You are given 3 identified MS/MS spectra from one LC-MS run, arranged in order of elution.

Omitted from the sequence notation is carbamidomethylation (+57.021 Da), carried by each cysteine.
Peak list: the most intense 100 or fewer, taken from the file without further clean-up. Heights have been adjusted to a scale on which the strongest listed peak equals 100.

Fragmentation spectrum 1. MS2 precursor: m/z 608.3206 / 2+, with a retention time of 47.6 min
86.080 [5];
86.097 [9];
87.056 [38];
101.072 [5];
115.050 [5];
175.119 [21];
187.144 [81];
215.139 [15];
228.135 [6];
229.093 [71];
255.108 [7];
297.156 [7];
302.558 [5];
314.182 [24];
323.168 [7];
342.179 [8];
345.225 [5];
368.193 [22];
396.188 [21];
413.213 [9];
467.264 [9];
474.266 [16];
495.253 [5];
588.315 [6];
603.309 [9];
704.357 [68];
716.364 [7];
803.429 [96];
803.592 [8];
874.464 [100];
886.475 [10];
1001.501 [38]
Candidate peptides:
1. GGNLAVTEEGIR [99%]
Precursor error: +0.9 ppm; Cleavages seen: 9 of 11
Marked peaks:
175.12 y1+
345.23 y3+
474.27 y4+
603.31 y5+
704.36 y6+
803.43 y7+
874.46 y8+
115.05 b2+
229.09 b3+
342.18 b4+
413.21 b5+
396.19 b5-NH3+
495.25 b6-NH3+
87.06 a2+
314.18 a4+
228.14 int NL
86.10 imm L/I

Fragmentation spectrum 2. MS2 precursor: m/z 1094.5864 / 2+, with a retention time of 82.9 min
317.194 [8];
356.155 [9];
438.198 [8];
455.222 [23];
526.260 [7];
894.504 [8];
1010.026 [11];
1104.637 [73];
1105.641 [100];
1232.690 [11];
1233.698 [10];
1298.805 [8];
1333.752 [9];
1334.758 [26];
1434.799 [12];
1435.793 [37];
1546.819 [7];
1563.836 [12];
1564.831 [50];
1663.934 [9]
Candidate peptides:
1. VAPSGNVETTQPITLTVYAAR [90%]
Precursor error: +2.1 ppm; Cleavages seen: 8 of 20
Marked peaks:
317.19 y3+
894.50 y8+
1104.64 y10+
1232.69 y11+
1333.75 y12+
1434.80 y13+
1563.84 y14+
526.26 b6+
1546.82 y14-NH3+
356.16 int PSGN
455.22 int PSGNV
1105.64 y10+ isotope
1233.70 y11+ isotope

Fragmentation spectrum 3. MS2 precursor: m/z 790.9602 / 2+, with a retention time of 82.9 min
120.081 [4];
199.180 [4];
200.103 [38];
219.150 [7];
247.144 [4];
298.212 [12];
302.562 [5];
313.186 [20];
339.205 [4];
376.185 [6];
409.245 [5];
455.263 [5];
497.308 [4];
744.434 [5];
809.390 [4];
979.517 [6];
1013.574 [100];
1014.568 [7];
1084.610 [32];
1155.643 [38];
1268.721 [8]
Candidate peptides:
1. AQLLAAPTAGLSAQLR [90%]
Precursor error: +0.8 ppm; Cleavages seen: 6 of 15
Marked peaks:
744.43 y7+
1013.57 y10+
1084.61 y11+
1155.64 y12+
1268.72 y13+
200.10 b2+
313.19 b3+
497.31 b5+
409.25 b4-NH3+
298.21 int LLA

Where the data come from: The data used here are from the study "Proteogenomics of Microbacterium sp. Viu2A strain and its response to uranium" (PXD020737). Species of origin: Microbacterium sp. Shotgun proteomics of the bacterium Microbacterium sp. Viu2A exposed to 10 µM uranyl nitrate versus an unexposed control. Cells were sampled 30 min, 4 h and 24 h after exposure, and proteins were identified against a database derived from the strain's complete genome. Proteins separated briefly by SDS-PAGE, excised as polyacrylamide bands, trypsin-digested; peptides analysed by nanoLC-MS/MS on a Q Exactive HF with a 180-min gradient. Sample details: strain: Viu2A. The digestion used trypsin. Source instrument: Q Exactive HF.